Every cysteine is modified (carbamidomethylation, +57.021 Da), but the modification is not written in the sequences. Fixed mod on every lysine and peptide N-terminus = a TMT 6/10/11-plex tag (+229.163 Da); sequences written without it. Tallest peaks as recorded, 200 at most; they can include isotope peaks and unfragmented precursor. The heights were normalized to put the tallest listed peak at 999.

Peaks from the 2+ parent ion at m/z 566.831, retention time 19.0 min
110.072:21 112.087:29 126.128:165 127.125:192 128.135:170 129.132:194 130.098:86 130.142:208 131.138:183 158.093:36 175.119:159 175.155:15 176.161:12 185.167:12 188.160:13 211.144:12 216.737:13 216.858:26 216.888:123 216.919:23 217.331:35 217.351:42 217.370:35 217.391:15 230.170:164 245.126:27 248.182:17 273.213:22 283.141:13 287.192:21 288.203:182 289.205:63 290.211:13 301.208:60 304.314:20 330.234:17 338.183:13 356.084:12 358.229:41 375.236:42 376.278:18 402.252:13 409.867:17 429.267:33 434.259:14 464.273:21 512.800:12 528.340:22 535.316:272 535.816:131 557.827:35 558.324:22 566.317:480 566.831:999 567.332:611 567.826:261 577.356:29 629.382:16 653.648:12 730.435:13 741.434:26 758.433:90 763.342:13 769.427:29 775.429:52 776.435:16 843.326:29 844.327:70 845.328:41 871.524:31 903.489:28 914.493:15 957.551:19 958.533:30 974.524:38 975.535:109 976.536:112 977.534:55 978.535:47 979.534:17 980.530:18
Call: QAVTELSR
Confidence in the match: firm
Modified residues: only the fixed ones
Elemental formula: C45[13C]4H86N13[15N]O16
Theoretical neutral mass: 1131.6451 Da
Bonds covered: 7 of 7
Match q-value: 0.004
Precursor neutral mass: 1131.647 Da
Order not shown by the fragments: none
Marked peaks: 175.119 y1, 375.236 y3, 775.429 y7, 358.229 b1, 429.267 b2, 528.340 b3, 629.382 b4, 758.433 b5, 871.524 b6, 958.533 b7, 158.093 y1-NH3, 245.126 y2-NH3, 330.234 a1, 730.435 a5, 557.827 p-H2O 2+, 566.831 p 2+, 112.087 imm. R-NH3, 230.170 whole tag, 126.128 tag reporter, 127.125 tag reporter, 128.135 tag reporter, 129.132 tag reporter, 130.142 tag reporter, 131.138 tag reporter, 558.324 p-H2O 2+ isotope, 567.332 p 2+ isotope, 776.435 y7 isotope

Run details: Organism of origin: Rattus norvegicus. Conditions of this sample: material: adenohypophysis; multiplexed conditions: negative control and GnRH (gonadorelin) treated. Peptides were generated by digestion with trypsin. The peptide ions were fragmented by HCD; the mass spectrometer was Q Exactive HF.